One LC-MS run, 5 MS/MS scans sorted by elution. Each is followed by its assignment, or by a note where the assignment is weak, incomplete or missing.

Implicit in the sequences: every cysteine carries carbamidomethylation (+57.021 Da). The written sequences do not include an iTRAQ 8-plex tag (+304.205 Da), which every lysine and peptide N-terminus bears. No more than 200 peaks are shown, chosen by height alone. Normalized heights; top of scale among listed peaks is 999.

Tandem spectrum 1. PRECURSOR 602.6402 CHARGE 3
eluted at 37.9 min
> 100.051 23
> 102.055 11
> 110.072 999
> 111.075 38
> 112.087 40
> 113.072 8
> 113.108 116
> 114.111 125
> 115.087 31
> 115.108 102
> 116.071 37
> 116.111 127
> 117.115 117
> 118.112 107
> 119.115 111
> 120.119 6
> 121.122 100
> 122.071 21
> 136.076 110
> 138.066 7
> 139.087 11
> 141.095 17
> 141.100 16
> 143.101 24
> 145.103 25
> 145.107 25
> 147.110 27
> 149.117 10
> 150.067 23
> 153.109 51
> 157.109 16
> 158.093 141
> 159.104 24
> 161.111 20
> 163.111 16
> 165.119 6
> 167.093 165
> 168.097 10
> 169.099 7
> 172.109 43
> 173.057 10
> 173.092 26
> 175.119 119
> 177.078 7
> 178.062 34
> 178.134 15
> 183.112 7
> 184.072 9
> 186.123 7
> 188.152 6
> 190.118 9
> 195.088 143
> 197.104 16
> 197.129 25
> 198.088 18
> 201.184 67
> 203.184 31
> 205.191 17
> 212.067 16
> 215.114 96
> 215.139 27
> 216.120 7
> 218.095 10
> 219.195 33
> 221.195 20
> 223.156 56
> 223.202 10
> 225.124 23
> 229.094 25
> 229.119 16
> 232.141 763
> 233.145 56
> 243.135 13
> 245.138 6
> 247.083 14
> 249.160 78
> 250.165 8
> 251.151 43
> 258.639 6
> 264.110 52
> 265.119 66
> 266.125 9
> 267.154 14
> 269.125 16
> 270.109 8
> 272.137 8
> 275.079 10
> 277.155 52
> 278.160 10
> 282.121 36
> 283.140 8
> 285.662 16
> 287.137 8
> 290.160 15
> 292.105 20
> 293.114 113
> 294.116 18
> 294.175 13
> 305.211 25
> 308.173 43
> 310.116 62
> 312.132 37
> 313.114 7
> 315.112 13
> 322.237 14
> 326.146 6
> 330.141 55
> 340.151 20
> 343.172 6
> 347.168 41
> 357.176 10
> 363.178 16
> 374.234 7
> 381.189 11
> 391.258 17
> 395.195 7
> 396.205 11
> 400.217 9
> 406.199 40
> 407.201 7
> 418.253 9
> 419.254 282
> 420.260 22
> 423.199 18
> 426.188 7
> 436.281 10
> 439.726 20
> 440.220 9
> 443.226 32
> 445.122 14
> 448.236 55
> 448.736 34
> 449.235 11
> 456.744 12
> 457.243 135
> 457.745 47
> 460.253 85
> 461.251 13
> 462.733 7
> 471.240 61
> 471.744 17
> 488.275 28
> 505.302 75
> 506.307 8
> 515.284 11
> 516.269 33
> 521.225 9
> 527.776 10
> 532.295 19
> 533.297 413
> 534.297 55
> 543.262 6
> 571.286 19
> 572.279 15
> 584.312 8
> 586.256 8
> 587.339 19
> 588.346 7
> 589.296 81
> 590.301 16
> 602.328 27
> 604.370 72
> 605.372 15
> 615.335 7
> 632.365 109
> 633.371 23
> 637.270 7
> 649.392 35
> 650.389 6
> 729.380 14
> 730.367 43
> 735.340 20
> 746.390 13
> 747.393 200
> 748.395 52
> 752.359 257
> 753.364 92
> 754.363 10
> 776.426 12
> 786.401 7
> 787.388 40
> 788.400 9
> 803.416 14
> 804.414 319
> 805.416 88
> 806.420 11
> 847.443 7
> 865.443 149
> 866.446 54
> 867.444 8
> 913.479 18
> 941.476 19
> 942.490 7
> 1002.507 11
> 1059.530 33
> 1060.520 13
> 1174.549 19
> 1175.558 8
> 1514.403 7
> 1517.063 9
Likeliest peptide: NNVDGHLYELDGR (confidence 99%)
Mass error: -1.3 ppm | Bonds covered: 12 of 12 | Stretches of unproven order: none
Labelled peaks: 102.055: E immonium, 110.072: H immonium, 111.075: H immonium iso1, 112.087: R-NH3 immonium, 113.108: reporter, 114.111: reporter, 115.108: reporter, 116.111: reporter, 117.115: reporter, 118.112: reporter, 119.115: reporter, 120.119: reporter, 121.122: reporter, 136.076: Y immonium, 157.109: y1-H2O, 158.093: y1-NH3, 167.093: int GH-CO, 168.097: int GH-CO iso1, 173.057: int DG, 175.119: y1, 195.088: int GH, 215.114: y2-NH3, 215.139: int EL-CO, 216.120: y2-NH3 iso1, 223.156: int HL-CO, 225.124: int EL-H2O, 229.119: int LD, 232.141: y2, 233.145: y2 iso1, 243.135: int EL, 249.160: int LY-CO, 250.165: int LY-CO iso1, 251.151: int HL, 265.119: int YE-CO, 266.125: int YE-CO iso1, 277.155: int LY, 278.160: int LY iso1, 293.114: int YE, 294.116: int YE iso1, 305.211: tag ion, 308.173: int GHL, 310.116: int DGH, 330.141: y3-NH3, 347.168: y3, 391.258: a1, 406.199: int LYE, 407.201: int LYE iso1, 419.254: b1, 420.260: b1 iso1, 423.199: int DGHL, 443.226: y4-NH3, 460.253: y4, 461.251: y4 iso1, 462.733: b6-NH3²⁺, 471.240: b6²⁺, 471.744: b6²⁺ iso1, 505.302: a2, 506.307: a2 iso1, 515.284: b2-H2O, 516.269: b2-NH3, 521.225: int YELD, 527.776: b7²⁺, 533.297: b2, 534.297: b2 iso1, 543.262: int HLYE, 571.286: y5-H2O, 572.279: y5-H2O iso1, 589.296: y5, 590.301: y5 iso1, 604.370: a3, 605.372: a3 iso1, 615.335: b3-NH3, 632.365: b3, 633.371: b3 iso1, 729.380: b4-H2O, 735.340: y6-NH3, 747.393: b4, 748.395: b4 iso1, 752.359: y6, 753.364: y6 iso1, 754.363: y6 iso2, 776.426: a5, 786.401: b5-H2O, 787.388: b5-NH3, 788.400: b5-NH3 iso1, 804.414: b5, 805.416: b5 iso1, 806.420: b5 iso2, 847.443: y7-H2O, 865.443: y7, 866.446: y7 iso1, 867.444: y7 iso2, 913.479: a6, 941.476: b6, 942.490: b6 iso1, 1002.507: y8, 1059.530: y9, 1060.520: y9 iso1, 1174.549: y10, 1175.558: y10 iso1

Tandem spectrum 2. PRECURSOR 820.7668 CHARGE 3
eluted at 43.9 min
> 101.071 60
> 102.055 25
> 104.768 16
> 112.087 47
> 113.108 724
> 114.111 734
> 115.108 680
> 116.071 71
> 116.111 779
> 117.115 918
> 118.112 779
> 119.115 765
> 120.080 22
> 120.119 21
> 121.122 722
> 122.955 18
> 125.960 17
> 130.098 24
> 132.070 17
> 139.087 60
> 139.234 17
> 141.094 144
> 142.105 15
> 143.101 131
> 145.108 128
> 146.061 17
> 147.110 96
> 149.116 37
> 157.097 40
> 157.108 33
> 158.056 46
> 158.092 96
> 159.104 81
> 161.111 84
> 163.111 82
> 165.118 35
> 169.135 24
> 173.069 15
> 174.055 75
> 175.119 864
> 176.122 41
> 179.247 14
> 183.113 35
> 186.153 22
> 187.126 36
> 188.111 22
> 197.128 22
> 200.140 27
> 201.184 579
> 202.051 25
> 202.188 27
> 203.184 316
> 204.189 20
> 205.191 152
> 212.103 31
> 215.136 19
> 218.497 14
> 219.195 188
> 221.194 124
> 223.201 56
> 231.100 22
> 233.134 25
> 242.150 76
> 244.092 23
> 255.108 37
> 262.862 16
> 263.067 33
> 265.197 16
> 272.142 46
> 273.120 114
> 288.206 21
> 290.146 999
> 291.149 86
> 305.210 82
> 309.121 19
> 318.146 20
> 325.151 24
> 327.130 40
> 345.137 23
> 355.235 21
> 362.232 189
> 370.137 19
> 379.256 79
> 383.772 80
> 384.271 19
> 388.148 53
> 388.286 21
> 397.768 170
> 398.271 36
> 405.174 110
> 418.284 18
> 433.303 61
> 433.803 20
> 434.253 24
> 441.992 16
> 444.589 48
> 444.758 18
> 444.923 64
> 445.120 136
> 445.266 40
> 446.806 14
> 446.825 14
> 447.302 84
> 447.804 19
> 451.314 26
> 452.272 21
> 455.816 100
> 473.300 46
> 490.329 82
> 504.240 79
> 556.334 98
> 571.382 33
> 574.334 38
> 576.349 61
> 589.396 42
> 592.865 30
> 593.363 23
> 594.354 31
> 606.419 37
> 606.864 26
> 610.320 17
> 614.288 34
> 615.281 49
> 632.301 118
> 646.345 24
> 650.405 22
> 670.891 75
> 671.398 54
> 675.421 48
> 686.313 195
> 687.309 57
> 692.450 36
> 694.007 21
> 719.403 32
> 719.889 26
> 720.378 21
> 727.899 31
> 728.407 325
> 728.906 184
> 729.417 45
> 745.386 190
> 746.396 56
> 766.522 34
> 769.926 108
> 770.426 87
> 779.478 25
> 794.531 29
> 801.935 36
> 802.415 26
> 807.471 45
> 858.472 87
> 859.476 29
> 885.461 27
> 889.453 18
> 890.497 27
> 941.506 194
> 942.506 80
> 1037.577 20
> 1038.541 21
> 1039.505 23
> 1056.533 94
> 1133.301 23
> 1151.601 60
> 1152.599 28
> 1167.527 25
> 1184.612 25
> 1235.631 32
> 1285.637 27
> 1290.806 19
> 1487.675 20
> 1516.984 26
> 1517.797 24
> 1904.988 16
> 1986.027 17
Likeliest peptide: GKVW[+31.9898]TQDM[+15.9949]ILQVDDR (confidence 90%)
Mass error: -6.3 ppm | Bonds covered: 14 of 14 | Stretches of unproven order: none
Labelled peaks: 101.071: Q immonium, 112.087: R-NH3 immonium, 113.108: reporter, 114.111: reporter, 115.108: reporter, 116.111: reporter, 117.115: reporter, 118.112: reporter, 119.115: reporter, 120.119: reporter, 121.122: reporter, 157.108: y1-H2O, 158.092: y1-NH3, 175.119: y1, 176.122: y1 iso1, 242.150: int LQ, 244.092: int QD, 263.067: int DM[+15.9949], 272.142: y2-H2O, 273.120: y2-NH3, 290.146: y2, 291.149: y2 iso1, 305.210: tag ion, 318.146: int VW[+31.9898], 327.130: int TQD-H2O, 345.137: int TQD, 355.235: int ILQ, 362.232: b1, 388.148: y3-NH3, 397.768: b2²⁺, 398.271: b2²⁺ iso1, 405.174: y3, 447.302: b3²⁺, 447.804: b3²⁺ iso1, 504.240: y4, 556.334: b4²⁺, 606.864: b5²⁺, 614.288: y5-H2O, 615.281: y5-NH3, 632.301: y5, 670.891: b6²⁺, 671.398: b6²⁺ iso1, 719.403: b7-H2O²⁺, 719.889: b7-NH3²⁺, 728.407: b7²⁺, 728.906: b7²⁺ iso1, 729.417: b7²⁺ iso2, 745.386: y6, 746.396: y6 iso1, 794.531: b2, 801.935: b8²⁺, 858.472: y7, 859.476: y7 iso1, 941.506: y8-CH4SO, 942.506: y8-CH4SO iso1, 1056.533: y9-CH4SO, 1285.637: y11-CH4SO

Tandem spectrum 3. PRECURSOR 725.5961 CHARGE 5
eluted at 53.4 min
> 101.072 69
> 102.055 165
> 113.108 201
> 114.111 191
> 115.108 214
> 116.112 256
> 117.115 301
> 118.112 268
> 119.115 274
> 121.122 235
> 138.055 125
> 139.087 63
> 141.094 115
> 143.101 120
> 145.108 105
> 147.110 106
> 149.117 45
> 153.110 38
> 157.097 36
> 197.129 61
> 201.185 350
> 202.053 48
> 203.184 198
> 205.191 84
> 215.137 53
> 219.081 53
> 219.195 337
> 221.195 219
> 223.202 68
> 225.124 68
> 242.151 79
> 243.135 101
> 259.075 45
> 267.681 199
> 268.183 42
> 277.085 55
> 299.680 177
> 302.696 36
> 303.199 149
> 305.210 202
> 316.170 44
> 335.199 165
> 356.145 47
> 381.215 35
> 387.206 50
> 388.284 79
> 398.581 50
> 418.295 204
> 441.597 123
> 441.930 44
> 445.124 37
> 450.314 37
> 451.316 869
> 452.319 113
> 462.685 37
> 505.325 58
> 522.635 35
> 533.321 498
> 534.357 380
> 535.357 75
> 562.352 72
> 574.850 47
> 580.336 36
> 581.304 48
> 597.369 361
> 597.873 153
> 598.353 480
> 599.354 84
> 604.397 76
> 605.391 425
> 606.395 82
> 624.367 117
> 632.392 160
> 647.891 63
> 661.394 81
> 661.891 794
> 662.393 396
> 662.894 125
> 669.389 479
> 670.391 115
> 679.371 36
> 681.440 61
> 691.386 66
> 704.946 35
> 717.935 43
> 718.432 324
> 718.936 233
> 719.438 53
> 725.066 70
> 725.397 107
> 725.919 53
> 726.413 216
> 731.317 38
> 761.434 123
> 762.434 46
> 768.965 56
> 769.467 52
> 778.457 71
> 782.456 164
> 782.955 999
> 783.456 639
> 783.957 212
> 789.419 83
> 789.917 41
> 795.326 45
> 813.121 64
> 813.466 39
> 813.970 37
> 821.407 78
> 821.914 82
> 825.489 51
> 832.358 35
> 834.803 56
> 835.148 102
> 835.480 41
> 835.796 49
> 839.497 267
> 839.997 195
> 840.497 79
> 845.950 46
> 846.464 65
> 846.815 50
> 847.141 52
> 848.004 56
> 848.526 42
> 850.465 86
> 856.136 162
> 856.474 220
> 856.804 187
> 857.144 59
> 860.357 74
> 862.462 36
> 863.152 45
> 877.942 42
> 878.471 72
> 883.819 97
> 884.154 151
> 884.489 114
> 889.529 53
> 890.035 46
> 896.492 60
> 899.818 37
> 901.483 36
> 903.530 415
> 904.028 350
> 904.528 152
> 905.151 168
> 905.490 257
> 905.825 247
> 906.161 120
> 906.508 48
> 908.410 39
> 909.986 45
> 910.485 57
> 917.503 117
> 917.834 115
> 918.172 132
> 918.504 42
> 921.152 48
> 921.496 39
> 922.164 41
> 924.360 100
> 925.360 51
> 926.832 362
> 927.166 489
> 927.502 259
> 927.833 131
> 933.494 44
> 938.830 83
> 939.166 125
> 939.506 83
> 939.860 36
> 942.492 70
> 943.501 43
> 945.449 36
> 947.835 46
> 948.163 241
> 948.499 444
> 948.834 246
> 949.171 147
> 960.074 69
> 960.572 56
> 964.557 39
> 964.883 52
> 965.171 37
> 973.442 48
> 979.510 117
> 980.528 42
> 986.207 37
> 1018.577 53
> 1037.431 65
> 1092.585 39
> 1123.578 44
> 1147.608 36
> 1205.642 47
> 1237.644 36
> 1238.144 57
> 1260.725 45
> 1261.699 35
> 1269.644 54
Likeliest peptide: LDVEKELELQISMRQEM[+31.9898]ELAM[+15.9949]K (confidence 55%); or LDVEKELELQISM[+31.9898]RQEMELAM[+15.9949]K (confidence 30%)
The peaks do not settle the modification site.
Labelled peaks, assuming the first: 101.072: Q immonium, 102.055: E immonium, 113.108: reporter, 114.111: reporter, 115.108: reporter, 116.112: reporter, 117.115: reporter, 118.112: reporter, 119.115: reporter, 121.122: reporter, 215.137: int EL-CO, 219.081: int SM, 225.124: int EL-H2O, 242.151: int LQ, 243.135: int EL, 267.681: y2-CH4SO²⁺, 268.183: y2-CH4SO²⁺ iso1, 299.680: y2²⁺, 303.199: y3-CH4SO²⁺, 305.210: tag ion, 335.199: y3²⁺, 418.295: b1, 451.316: y1, 452.319: y1 iso1, 505.325: a2, 533.321: b2, 534.357: y2-CH4SO, 535.357: y2-CH4SO iso1, 562.352: int EK, 580.336: y2-H2O, 597.369: b5²⁺, 597.873: b5²⁺ iso1, 598.353: y2, 599.354: y2 iso1, 604.397: a3, 605.391: y3-CH4SO, 606.395: y3-CH4SO iso1, 632.392: b3, 661.891: b6²⁺, 662.393: b6²⁺ iso1, 662.894: b6²⁺ iso2, 669.389: y3, 670.391: y3 iso1, 691.386: int EKE, 718.432: b7²⁺, 718.936: b7²⁺ iso1, 719.438: b7²⁺ iso2, 761.434: b4, 762.434: b4 iso1, 782.955: b8²⁺, 783.456: b8²⁺ iso1, 783.957: b8²⁺ iso2, 839.497: b9²⁺, 839.997: b9²⁺ iso1, 840.497: b9²⁺ iso2, 903.530: b10²⁺, 904.028: b10²⁺ iso1, 904.528: b10²⁺ iso2, 905.151: b17³⁺, 905.490: b17³⁺ iso1, 905.825: b17³⁺ iso2, 906.161: b17³⁺ iso3, 948.163: b18³⁺, 948.499: b18³⁺ iso1, 948.834: b18³⁺ iso2, 949.171: b18³⁺ iso3, 960.074: b11²⁺, 960.572: b11²⁺ iso1

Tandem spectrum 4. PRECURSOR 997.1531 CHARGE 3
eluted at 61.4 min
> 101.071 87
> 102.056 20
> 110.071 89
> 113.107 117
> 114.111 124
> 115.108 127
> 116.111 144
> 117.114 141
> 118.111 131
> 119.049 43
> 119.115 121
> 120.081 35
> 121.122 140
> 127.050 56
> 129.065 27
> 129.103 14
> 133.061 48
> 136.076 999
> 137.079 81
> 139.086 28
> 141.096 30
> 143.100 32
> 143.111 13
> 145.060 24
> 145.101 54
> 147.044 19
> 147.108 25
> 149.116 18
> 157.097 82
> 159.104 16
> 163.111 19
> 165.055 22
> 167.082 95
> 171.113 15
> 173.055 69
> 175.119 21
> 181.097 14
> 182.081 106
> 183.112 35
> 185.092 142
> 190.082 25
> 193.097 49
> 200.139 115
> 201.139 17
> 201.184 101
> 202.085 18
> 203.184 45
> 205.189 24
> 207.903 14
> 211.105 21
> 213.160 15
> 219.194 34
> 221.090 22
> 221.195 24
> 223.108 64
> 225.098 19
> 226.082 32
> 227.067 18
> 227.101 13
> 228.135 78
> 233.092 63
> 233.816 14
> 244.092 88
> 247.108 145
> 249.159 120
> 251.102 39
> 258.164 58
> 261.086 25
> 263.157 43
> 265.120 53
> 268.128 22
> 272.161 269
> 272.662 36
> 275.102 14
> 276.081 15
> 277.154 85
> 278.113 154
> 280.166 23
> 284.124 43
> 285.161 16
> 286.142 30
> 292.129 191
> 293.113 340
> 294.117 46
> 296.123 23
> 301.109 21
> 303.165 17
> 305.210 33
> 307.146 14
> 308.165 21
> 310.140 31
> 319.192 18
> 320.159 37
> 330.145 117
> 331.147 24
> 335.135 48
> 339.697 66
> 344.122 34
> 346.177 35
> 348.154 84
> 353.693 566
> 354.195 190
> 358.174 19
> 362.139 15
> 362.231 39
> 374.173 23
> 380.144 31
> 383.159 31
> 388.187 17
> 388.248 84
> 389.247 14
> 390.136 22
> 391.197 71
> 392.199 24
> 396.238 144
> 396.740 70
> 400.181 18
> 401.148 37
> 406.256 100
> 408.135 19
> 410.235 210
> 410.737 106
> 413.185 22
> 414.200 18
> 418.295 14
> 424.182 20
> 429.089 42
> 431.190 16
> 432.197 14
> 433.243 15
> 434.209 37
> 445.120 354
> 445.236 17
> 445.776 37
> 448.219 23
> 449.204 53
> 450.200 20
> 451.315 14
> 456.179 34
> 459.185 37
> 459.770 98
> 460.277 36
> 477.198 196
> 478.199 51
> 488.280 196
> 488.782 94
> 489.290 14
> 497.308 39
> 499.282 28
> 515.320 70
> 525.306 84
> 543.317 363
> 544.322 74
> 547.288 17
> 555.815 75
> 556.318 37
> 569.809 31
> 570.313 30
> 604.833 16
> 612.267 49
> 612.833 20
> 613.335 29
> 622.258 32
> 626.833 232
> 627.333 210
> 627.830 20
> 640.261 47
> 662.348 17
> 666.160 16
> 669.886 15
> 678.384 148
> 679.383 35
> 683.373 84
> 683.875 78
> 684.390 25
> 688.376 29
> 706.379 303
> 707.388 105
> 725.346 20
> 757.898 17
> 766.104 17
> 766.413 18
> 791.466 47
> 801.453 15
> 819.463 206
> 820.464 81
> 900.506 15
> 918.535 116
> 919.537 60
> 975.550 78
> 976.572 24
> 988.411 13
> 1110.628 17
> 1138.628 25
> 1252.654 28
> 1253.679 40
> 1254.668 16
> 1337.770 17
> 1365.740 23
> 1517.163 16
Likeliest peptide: THYIVGYNLPSYEYLYNLGDQY (confidence 99%)
Mass error: -3.8 ppm | Bonds covered: 11 of 21 | Stretches of unproven order: P10-D20
Labelled peaks: 101.071: Q immonium, 102.056: E immonium, 110.071: H immonium, 113.107: reporter, 114.111: reporter, 115.108: reporter, 116.111: reporter, 117.114: reporter, 118.111: reporter, 119.115: reporter, 121.122: reporter, 129.103: int VG-CO, 136.076: Y immonium, 137.079: Y immonium iso1, 145.060: int GD-CO, 157.097: int VG, 167.082: int PS-H2O, 171.113: int LG, 173.055: int GD, 182.081: y1, 185.092: int PS, 193.097: int GY-CO, 200.139: int NL-CO, 201.139: int NL-CO iso1, 213.160: int IV, 221.090: int GY, 223.108: int SY-CO, 228.135: int NL, 233.092: int SY-H2O, 244.092: int DQ, 249.159: int YI-CO, 251.102: int SY, 263.157: b2-H2O²⁺, 272.161: b2²⁺, 272.662: b2²⁺ iso1, 277.154: int YI, 278.113: int YN, 286.142: int LGD, 292.129: y2-H2O, 293.113: y2-NH3, 294.117: y2-NH3 iso1, 301.109: int GDQ, 305.210: tag ion, 310.140: y2, 320.159: int VGY, 330.145: int PSY-H2O, 331.147: int PSY-H2O iso1, 335.135: int GYN, 348.154: int PSY, 353.693: b3²⁺, 354.195: b3²⁺ iso1, 362.139: int SYE-H2O, 380.144: int SYE, 391.197: int YNL, 392.199: int YNL iso1, 400.181: int NLGD, 406.256: b1, 408.135: y3-NH3, 410.235: b4²⁺, 410.737: b4²⁺ iso1, 414.200: int LGDQ, 433.243: int YIVG, 448.219: int GYNL, 456.179: int YEY, 459.770: b5²⁺, 460.277: b5²⁺ iso1, 477.198: int PSYE, 478.199: int PSYE iso1, 488.280: b6²⁺, 488.782: b6²⁺ iso1, 489.290: b6²⁺ iso2, 515.320: a2, 525.306: b2-H2O, 543.317: b2, 544.322: b2 iso1, 569.809: b7²⁺, 570.313: b7²⁺ iso1, 626.833: b8²⁺, 627.333: b8²⁺ iso1, 627.830: b8²⁺ iso2, 640.261: int PSYEY, 678.384: a3, 679.383: a3 iso1, 683.373: b9²⁺, 683.875: b9²⁺ iso1, 688.376: b3-H2O, 706.379: b3, 707.388: b3 iso1, 766.413: b11-H2O²⁺, 791.466: a4, 801.453: b4-H2O, 819.463: b4, 820.464: b4 iso1, 918.535: b5, 919.537: b5 iso1, 975.550: b6, 1110.628: a7, 1138.628: b7, 1252.654: b8, 1365.740: b9

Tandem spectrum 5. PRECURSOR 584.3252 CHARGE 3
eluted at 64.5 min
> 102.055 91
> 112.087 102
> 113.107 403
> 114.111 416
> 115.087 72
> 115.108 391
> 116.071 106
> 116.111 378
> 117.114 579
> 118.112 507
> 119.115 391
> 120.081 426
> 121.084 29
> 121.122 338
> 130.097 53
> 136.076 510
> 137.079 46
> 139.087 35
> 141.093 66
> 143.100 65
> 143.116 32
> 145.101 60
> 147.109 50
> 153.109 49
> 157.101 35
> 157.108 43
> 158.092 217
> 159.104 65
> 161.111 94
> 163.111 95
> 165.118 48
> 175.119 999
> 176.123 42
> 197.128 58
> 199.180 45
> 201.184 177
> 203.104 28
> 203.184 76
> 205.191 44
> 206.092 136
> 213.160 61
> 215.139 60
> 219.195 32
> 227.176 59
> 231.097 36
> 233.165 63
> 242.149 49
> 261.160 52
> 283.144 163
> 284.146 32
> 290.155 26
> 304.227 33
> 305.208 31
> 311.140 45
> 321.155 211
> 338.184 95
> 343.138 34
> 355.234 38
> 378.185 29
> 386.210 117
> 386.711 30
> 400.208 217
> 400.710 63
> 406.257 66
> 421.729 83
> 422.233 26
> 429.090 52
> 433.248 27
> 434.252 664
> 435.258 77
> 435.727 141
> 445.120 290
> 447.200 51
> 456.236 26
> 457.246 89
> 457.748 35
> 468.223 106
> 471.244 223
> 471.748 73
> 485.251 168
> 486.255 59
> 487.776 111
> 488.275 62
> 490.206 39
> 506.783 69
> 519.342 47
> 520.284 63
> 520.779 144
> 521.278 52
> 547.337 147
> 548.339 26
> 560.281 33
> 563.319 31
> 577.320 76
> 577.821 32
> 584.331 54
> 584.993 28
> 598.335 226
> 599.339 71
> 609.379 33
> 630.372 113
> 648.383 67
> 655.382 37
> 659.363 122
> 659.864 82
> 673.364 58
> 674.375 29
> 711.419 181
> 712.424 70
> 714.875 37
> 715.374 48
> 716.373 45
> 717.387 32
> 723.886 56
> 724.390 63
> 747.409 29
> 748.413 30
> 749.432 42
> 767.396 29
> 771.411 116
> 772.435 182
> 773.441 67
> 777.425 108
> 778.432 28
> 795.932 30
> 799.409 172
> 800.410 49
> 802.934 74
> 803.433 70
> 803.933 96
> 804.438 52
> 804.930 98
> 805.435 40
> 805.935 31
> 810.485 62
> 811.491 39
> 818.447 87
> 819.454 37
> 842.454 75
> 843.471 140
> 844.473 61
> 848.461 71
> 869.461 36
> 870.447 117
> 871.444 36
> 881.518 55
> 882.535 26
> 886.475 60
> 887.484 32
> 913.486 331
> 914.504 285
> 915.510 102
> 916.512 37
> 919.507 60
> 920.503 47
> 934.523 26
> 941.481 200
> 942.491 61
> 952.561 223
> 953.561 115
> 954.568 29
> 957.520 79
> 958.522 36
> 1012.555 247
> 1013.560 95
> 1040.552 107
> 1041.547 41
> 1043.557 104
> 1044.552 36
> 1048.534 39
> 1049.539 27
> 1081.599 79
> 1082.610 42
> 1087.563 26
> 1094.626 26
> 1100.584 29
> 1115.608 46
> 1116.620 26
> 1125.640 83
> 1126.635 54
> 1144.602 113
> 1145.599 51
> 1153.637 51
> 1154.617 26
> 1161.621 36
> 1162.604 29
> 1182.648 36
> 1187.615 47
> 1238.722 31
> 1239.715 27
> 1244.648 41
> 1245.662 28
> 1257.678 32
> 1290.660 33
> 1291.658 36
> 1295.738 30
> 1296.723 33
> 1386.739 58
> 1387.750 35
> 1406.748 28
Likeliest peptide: EITEAAVLLFYR with a sodium ion in place of a proton (+21.982 Da); the site is not settled (confidence 90%)
Labelled peaks: 102.055: E immonium, 112.087: R-NH3 immonium, 113.107: reporter, 114.111: reporter, 115.108: reporter, 116.111: reporter, 117.114: reporter, 118.112: reporter, 119.115: reporter, 121.122: reporter, 136.076: Y immonium, 137.079: Y immonium iso1, 157.108: y1-H2O, 158.092: y1-NH3, 175.119: y1, 176.123: y1 iso1, 197.128: int IT-H2O, 199.180: int LL-CO, 213.160: int VL, 215.139: int IT, 227.176: int LL, 233.165: int LF-CO, 242.149: int AAV, 261.160: int LF, 283.144: int FY-CO, 284.146: int FY-CO iso1, 305.208: tag ion, 311.140: int FY, 321.155: y2-NH3, 338.184: y2, 355.234: int AAVL, 406.257: a1, 434.252: b1, 435.258: b1 iso1, 468.223: y3-NH3, 485.251: y3, 486.255: y3 iso1, 519.342: a2, 547.337: b2, 548.339: b2 iso1, 584.331: prec³⁺, 598.335: y4, 599.339: y4 iso1, 630.372: b3-H2O, 648.383: b3, 659.363: y11²⁺, 659.864: y11²⁺ iso1, 711.419: y5, 712.424: y5 iso1, 771.411: a4, 799.409: b4, 800.410: b4 iso1, 810.485: y6, 811.491: y6 iso1, 842.454: a5, 870.447: b5, 871.444: b5 iso1, 881.518: y7, 882.535: y7 iso1, 913.486: a6, 914.504: a6 iso1, 915.510: a6 iso2, 916.512: a6 iso3, 941.481: b6, 942.491: b6 iso1, 952.561: y8, 953.561: y8 iso1, 954.568: y8 iso2, 1012.555: a7, 1013.560: a7 iso1, 1040.552: b7, 1041.547: b7 iso1, 1125.640: a8, 1126.635: a8 iso1, 1153.637: b8, 1187.615: y10-NH3

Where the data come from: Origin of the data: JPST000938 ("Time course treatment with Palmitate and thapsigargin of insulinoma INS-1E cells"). The sample was prepared from Rattus rattus. Sample conditions: material: INS-1E insulinoma cells; strain: INS-1E. The protease here was trypsin. The measurements used LTQ Orbitrap Velos as the mass spectrometer and HCD for fragmentation.